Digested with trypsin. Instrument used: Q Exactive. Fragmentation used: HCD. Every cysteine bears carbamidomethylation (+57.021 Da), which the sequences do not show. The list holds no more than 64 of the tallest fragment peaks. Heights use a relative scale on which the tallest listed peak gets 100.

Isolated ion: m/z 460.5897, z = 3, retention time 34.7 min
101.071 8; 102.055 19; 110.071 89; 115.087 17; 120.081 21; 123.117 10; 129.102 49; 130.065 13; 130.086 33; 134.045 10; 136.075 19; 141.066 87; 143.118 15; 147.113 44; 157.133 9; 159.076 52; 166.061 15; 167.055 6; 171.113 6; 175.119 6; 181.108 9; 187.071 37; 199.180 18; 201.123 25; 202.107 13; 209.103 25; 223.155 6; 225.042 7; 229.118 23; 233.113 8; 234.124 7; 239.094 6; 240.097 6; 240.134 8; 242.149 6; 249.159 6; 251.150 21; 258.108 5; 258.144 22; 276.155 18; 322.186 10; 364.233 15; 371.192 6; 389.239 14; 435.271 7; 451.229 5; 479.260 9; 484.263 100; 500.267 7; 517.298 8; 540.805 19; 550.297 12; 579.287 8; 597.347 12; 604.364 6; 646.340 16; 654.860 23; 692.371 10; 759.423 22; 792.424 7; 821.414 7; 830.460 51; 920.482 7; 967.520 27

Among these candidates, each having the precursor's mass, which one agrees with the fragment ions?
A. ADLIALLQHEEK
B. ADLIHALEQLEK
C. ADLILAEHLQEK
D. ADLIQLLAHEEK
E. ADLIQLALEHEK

Candidate B: ADLIHALEQLEK. b and y ions with a match: 8 for A, 14 for B, 9 for C, 8 for D and 8 for E.

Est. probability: 0.99
Fragment annotation:
* 147.113 = y1
* 276.155 = y2
* 389.239 = y3
* 517.298 = y4
* 646.340 = y5
* 759.423 = y6
* 830.460 = y7
* 967.520 = y8
* 484.263 = y8++
* 540.805 = y9++
* 597.347 = y10++
* 654.860 = y11++
* 187.071 = b2
* 550.297 = b5
* 129.102 = y1-H2O
* 130.086 = y1-NH3
* 258.144 = y2-H2O
* 500.267 = y4-NH3
* 159.076 = a2
* 181.108 = int(HA-CO)
* 201.123 = int(DL-CO)
* 209.103 = int(HA)
* 223.155 = int(IH-CO)
* 229.118 = int(DL)
* 240.097 = int(EQ-H2O)
* 242.149 = int(QL)
* 251.150 = int(IH)
* 258.108 = int(EQ)
* 322.186 = int(IHA)
* 364.233 = int(LIH)
* 371.192 = int(LEQ)
* 435.271 = int(LIHA)
* 451.229 = int(HALE)
* 479.260 = int(DLIH)
* 101.071 = imm. Q
* 102.055 = imm. E
* 110.071 = imm. H